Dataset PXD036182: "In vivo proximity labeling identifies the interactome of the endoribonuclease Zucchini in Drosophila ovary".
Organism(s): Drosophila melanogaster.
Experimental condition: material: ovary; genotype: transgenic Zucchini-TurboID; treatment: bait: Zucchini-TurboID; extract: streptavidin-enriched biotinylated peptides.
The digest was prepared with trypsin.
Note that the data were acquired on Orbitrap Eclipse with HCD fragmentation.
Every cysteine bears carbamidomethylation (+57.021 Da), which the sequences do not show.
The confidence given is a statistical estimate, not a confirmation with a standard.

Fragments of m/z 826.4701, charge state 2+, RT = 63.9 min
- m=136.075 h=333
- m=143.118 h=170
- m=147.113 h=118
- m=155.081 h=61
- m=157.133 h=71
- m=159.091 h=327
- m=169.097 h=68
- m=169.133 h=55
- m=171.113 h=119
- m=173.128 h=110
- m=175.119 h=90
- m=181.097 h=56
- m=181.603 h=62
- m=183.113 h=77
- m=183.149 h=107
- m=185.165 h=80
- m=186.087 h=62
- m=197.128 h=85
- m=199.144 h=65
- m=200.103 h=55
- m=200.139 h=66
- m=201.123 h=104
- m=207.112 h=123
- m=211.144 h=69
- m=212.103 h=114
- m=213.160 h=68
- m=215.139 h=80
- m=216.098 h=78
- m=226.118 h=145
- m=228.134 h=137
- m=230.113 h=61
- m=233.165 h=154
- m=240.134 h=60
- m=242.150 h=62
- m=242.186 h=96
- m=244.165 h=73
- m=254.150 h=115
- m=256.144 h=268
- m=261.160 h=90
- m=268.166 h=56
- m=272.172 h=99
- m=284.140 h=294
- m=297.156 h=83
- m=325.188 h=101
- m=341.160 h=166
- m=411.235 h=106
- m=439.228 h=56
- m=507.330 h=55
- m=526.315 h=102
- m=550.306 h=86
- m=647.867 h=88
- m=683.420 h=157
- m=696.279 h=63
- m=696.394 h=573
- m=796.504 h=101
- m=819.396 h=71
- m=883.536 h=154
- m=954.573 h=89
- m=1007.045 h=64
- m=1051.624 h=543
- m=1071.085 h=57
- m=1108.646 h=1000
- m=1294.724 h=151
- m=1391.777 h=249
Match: FIPWGPASIQVALPR 99%
Modified residues: none; Formula: C80H122N20O18; Precursor error: +0.6 ppm; Matched intensity: 69%; Bonds covered: 10 of 14; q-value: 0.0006; Species: Drosophila melanogaster; Termini: one end was not made by the enzyme
Identified fragments: 143.118 is int VA-CO; 155.081 is int GP; 159.091 is W immonium; 169.097 is int PA; 171.113 is int VA; 173.128 is int SI-CO; 175.119 is y1; 183.113 is int SI-H2O; 183.149 is int IP-CO; 200.139 is int QV-CO; 201.123 is int SI; 211.144 is int IP; 226.118 is int GPA; 228.134 is int QV; 233.165 is a2; 242.150 is int IQ; 256.144 is int PW-CO; 261.160 is b2; 272.172 is y2; 284.140 is int PW; 341.160 is int PWG; 526.315 is y10^2; 647.867 is y12^2; 683.420 is y6; 696.394 is y13^2; 796.504 is y7; 883.536 is y8; 954.573 is y9; 1051.624 is y10; 1108.646 is y11; 1294.724 is y12; 1391.777 is y13